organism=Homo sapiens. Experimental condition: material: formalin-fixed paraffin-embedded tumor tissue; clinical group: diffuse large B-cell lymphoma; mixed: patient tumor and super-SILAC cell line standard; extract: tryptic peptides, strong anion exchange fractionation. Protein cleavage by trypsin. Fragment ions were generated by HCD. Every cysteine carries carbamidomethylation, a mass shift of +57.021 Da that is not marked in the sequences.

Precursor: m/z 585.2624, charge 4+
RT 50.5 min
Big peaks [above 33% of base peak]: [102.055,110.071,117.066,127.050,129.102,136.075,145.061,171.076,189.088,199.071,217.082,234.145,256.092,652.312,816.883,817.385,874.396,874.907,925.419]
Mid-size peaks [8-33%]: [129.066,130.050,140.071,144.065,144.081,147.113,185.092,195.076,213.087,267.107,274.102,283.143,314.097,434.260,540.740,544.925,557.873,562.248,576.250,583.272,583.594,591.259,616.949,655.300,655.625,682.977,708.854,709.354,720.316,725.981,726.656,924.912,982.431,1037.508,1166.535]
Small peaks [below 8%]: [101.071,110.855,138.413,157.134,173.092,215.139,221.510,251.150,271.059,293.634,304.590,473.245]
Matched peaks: 102.055 [Imm-E] | 110.071 [Imm-H] | 117.066 [a2] | 127.050 [b2-H2O] | 129.102 [y1-H2O] | 145.061 [b2] | 147.113 [y1] | 234.145 [y2] | 256.092 [b3-H2O] | 274.102 [b3] | 434.260 [y4] | 544.925 [y15 3+] | 583.272 [y16 3+] | 616.949 [y17 3+] | 652.312 [y12 2+] | 655.300 [y18 3+] | 708.854 [y13 2+] | 816.883 [y15 2+] | 817.385 [y15 2+ M+1] | 874.396 [y16 2+] | 924.912 [y17 2+] | 925.419 [y17 2+ M+1] | 982.431 [y18 2+] | 1037.508 [y10] | 1166.535 [y11]
Best hit: GSETDTDSEIHESASDKDSLSK
Reliability: almost certain
Next best: none found
Formula: C92H148N26O45; Calculated monoisotopic mass: 2337.0092 Da; Share of listed intensity explained: 51%; Bond coverage: 13 of 21; Protein match: Protein PRRC2C (PRRC2C, Q9Y520); Organism: Homo sapiens; Measured neutral mass: 2337.020 Da; Residues whose order the peaks leave open: G1-S2, S8-E9, S13-D18, S19-L20